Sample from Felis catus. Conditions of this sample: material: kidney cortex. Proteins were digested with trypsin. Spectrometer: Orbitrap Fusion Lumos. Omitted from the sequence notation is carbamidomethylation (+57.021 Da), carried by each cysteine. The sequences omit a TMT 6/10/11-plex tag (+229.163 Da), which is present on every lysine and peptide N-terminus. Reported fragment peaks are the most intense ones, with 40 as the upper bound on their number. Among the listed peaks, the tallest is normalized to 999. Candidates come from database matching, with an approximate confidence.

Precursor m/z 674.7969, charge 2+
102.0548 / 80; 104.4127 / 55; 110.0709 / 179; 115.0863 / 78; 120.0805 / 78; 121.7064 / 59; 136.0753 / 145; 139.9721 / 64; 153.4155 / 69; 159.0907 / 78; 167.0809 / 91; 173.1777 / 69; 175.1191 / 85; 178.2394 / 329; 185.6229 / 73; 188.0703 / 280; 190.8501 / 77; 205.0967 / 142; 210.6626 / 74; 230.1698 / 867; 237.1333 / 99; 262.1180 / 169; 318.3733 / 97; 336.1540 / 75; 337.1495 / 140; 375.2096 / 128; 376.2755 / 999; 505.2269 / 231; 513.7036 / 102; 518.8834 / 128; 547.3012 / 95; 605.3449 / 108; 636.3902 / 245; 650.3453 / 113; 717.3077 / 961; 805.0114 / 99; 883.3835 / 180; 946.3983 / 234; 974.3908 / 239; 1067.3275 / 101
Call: DCPDPCIGW (prob. 99%)
Mods: only the fixed ones; Molecular formula: C55[13C]4H86N13[15N]O18S2; Theoretical neutral mass: 1347.5790 Da; Precursor error: +0.1 ppm; Matched intensity: 39%; Bonds covered: 5 of 8; Protein match: Acid ceramidase (ASAH1, A0ABI7WUS1); Protein positions: 421-429
Fragment annotation:
imm W: 159.0907
y1: 205.0967
cleaved tag: 230.1698
y2: 262.1180
b2: 505.2269
b4: 717.3077
a6: 946.3983
b6: 974.3908